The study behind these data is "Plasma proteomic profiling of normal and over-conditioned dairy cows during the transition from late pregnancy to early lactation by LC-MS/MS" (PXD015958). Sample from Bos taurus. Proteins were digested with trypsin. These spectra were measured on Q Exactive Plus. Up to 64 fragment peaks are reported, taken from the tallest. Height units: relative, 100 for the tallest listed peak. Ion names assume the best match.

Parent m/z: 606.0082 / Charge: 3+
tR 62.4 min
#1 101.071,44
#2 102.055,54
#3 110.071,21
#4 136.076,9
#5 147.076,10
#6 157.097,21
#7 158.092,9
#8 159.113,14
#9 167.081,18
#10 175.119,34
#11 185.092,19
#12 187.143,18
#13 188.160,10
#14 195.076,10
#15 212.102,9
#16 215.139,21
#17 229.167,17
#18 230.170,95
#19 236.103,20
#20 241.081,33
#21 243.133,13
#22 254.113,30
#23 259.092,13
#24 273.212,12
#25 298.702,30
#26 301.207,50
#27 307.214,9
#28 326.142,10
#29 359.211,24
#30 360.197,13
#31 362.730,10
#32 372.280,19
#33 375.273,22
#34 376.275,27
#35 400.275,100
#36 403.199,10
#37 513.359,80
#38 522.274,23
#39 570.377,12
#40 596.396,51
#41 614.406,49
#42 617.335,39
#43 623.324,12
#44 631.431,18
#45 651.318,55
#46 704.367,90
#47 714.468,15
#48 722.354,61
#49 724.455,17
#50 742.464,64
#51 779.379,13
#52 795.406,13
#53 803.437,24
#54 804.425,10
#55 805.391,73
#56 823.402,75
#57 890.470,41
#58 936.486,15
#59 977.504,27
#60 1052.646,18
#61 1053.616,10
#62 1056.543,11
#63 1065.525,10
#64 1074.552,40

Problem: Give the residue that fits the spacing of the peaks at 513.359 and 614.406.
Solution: For a gap of 101.047, the match is threonine (T), with residue mass 101.048.

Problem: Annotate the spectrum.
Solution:
| m/z | ion |
|---|---|
| 175.119 | y(1) +R |
| 360.197 | y(3) +GQ |
| 617.335 | y(6) +GSL |
| 704.367 | y(7) +S |
| 803.437 | y(8) +V |
| 890.470 | y(9) +S |
| 977.504 | y(10) +S |
| 1074.552 | y(11) +P |
| 301.207 | b(1) +(+229.16)-A |
| 400.275 | b(2) +V |
| 513.359 | b(3) +L |
| 614.406 | b(4) +T |
| 742.464 | b(5) +Q |
| 158.092 | y(1)-NH3 |
| 1056.543 | y(11)-H2O |
| 596.396 | b(4)-H2O |
| 724.455 | b(5)-H2O |
| 273.212 | a(1) |
| 372.280 | a(2) |
| 714.468 | a(5) |
| 157.097 | int PS-CO |
| 167.081 | int PS-H2O |
| 185.092 | int PS |
| 187.143 | int LT-CO |
| 215.139 | int LT |
| 101.071 | imm Q |
| 230.170 | whole tag |

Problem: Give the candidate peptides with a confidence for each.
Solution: (+229.16)-AVLTQPSSVSGSLGQR
Assignment confidence: secure
Could also be: none found

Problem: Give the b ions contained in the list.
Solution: b1, b2, b3, b4 and b5.

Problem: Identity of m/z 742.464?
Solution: That's b(5) at m/z 742.464, in other words the first 5 residues (AVLTQ), charge 1+.

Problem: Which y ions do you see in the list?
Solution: y1, y3, y6, y7, y8, y9, y10 and y11.